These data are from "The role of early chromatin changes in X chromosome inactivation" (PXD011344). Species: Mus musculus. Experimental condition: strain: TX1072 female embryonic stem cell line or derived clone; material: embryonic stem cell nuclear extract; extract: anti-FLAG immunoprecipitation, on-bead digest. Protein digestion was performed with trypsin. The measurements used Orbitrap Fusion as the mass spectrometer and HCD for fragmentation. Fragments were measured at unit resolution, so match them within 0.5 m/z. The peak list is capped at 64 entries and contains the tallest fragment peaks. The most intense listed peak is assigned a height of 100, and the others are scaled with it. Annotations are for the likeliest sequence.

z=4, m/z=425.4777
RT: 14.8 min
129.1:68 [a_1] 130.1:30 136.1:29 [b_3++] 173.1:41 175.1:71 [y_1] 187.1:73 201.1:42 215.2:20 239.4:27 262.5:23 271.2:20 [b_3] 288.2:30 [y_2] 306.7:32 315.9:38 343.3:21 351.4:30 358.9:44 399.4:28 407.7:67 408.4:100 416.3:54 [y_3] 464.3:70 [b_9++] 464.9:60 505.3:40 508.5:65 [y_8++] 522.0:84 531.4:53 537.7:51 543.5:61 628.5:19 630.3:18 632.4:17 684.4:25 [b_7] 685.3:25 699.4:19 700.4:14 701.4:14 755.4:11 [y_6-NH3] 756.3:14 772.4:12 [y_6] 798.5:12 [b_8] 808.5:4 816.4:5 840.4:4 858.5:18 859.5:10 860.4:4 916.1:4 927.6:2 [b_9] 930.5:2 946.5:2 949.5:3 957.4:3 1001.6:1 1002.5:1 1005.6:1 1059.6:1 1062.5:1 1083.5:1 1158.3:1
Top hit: RGGDGQINEQVEKLR
P(correct): 0.98
Chemical formula: C69H119N25O25 | Monoisotopic mass: 1697.8809 Da | Precursor mass error: +0.5 ppm | Cleavages seen: 7 of 14 | Protein: Peroxisomal membrane protein PEX14 (Pex14, Q9R0A0) | Residues: 350-364 | Species: Mus musculus | Measured neutral mass: 1697.882 Da | Stretches of unproven order: R1-G3, D4-I7, Q10-E12